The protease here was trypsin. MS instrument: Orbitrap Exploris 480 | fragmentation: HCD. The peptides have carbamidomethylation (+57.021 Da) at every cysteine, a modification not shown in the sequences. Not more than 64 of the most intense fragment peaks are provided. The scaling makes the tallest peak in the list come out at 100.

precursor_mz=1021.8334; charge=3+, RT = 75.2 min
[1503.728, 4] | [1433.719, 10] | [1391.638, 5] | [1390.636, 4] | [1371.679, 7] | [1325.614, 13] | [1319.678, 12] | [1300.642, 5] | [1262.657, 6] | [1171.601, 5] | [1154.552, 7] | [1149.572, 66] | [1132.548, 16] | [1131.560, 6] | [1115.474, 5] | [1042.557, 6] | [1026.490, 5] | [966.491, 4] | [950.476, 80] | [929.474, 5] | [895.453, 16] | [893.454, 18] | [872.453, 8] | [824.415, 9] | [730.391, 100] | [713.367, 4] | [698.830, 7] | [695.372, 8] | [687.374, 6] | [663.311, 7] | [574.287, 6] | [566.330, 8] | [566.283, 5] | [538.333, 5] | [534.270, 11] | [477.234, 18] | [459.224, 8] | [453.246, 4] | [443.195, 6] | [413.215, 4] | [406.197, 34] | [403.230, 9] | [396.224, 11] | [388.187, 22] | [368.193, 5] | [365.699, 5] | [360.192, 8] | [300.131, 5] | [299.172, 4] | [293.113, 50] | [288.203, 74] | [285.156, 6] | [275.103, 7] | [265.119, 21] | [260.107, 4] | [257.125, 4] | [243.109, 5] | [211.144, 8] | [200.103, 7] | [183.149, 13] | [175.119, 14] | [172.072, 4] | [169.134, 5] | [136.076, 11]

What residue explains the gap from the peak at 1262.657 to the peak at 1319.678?
The difference is 57.021, which corresponds to glycine (G), residue mass 57.021.

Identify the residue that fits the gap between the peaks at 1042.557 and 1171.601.
A difference of 129.044 is observed; it matches glutamate (E), residue mass 129.043.

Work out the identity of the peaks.
ion	m/z
Imm-Y	136.076
int(NG)	172.072
y1	175.119
int(PI-CO)	183.149
int(QA)	200.103
int(PI)	211.144
int(QN)	243.109
int(QAG)	257.125
int(MQ)	260.107
a2	265.119
b2-H2O	275.103
int(NGI)	285.156
y2	288.203
b2	293.113
int(IGQ)	299.172
int(QNG)	300.131
int(YPV)	360.192
y6 2+	365.699
b3-H2O	388.187
int(PIGQ)	396.224
y3	403.230
b3	406.197
int(QNGI)	413.215
int(PVMD)	443.195
int(PIGQG)	453.246
b4-H2O	459.224
b4	477.234
y4	534.270
y10-H2O 2+	566.283
int(PIGQGI)	566.330
b5	574.287
b6	687.374
y6-NH3	713.367
y6	730.391
b8	872.453
y7	893.454
b9	929.474
y8	950.476
b10	1042.557
y10-H2O	1131.560
y10-NH3	1132.548
y10	1149.572
b11	1171.601
y11	1262.657
b12	1300.642
y12	1319.678
b13	1371.679
y13	1433.719

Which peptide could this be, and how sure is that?
#1 EYIAPIGQGIEEAMQNGIQAGYPVMDIR 99%